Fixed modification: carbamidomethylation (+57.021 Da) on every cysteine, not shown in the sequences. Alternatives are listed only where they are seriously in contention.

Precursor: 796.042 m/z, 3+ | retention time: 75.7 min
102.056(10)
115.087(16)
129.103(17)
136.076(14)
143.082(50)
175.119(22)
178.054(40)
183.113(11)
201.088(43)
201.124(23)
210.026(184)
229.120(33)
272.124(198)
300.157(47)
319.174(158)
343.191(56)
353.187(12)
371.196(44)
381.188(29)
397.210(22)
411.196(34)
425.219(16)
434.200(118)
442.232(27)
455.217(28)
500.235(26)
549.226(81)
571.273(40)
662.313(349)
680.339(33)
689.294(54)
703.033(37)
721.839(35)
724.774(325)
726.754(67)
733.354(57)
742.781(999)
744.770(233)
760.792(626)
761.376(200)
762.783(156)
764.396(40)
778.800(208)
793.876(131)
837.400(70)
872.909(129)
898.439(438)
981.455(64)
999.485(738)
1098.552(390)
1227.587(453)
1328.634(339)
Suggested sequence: AAEVEAAASSGNTEVTHVLDDGSR [0.99]
Modified residues: none
Elemental formula: C96H156N30O41
Calculated monoisotopic mass: 2385.1044 Da
Share of listed intensity explained: 56%
Backbone bonds with an ion: 20 of 23
Species: Chlamydomonas reinhardtii
Order taken from the database: S10-G11, G22-S23
Assigned peaks:
- 175.119: y1
- 319.174: y3
- 434.200: y4
- 549.226: y5
- 662.313: y6
- 761.376: y7
- 381.188: y7^2
- 898.439: y8
- 999.485: y9
- 1098.552: y10
- 1227.587: y11
- 1328.634: y12
- 721.839: y13^2
- 793.876: y15^2
- 837.400: y16^2
- 872.909: y17^2
- 143.082: b2
- 272.124: b3
- 371.196: b4
- 500.235: b5
- 571.273: b6
- 353.187: b4-18
- 115.087: a2
- 183.113: int. VT-18
- 201.088: int. AE
- 201.124: int. VT
- 229.120: int. EV
- 300.157: int. AEV
- 102.056: Imm-E

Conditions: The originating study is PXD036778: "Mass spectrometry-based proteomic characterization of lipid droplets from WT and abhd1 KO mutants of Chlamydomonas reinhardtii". Species: Chlamydomonas reinhardtii. Lipid droplets were isolated from nitrogen-starved Chlamydomonas reinhardtii wild type and two abhd1 insertional knockout mutants. Label-free proteomics compares the LD protein composition between the mutants and wild type, with three replicates each. The sample: material: isolated lipid droplets; treatment: nitrogen starvation; genotype: wild type. The digestion used trypsin. Mass spectrometer used: Q Exactive HF.